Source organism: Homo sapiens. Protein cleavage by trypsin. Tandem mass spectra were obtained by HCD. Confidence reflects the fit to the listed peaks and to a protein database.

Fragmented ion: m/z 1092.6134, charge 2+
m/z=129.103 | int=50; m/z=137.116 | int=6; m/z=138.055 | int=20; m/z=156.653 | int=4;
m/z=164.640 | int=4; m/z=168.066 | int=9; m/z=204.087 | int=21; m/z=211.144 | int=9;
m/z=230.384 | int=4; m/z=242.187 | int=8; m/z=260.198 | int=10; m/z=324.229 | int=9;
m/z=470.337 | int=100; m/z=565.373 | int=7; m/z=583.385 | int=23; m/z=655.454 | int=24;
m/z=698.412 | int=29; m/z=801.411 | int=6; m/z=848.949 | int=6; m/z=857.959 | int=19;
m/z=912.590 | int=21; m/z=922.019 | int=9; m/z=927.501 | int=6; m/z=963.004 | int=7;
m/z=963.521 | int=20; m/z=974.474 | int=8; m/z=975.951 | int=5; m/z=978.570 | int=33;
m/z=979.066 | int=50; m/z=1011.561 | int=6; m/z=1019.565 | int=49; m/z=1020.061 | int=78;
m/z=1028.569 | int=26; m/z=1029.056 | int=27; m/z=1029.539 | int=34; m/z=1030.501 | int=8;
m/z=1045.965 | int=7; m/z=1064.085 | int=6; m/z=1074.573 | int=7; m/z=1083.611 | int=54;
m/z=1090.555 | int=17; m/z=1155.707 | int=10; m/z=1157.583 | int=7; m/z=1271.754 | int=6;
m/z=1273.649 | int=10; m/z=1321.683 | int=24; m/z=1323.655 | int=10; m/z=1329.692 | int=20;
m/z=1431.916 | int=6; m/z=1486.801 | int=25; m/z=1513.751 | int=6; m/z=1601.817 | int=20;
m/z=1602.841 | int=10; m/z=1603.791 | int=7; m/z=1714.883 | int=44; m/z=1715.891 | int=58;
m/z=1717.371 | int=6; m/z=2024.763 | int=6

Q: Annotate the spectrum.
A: 129.103 y1-H2O, 211.144 int PL, 242.187 y2-H2O, 260.198 y2, 324.229 int PLL, 470.337 y4, 565.373 b5-H2O, 583.385 b5, 655.454 y6, 698.412 b6, 801.411 y14^2+, 848.949 b15-H2O^2+, 857.959 b15^2+, 912.590 y8, 922.019 y16^2+, 963.004 b17^2+, 978.570 y17^2+, 979.066 y17^2+ isotope, 1019.565 b18^2+, 1020.061 b18^2+ isotope, 1083.611 prec-H2O^2+, 1155.707 y10, 1157.583 b10, 1486.801 y13, 1601.817 y14, 1714.883 b15, 1715.891 b15 isotope

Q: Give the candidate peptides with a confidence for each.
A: LDIKLDSEDKDKEGKPLLK
Reliability: 0.99

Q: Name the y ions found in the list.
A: y2, y4, y6, y8, y10, y13, y14, y16 and y17.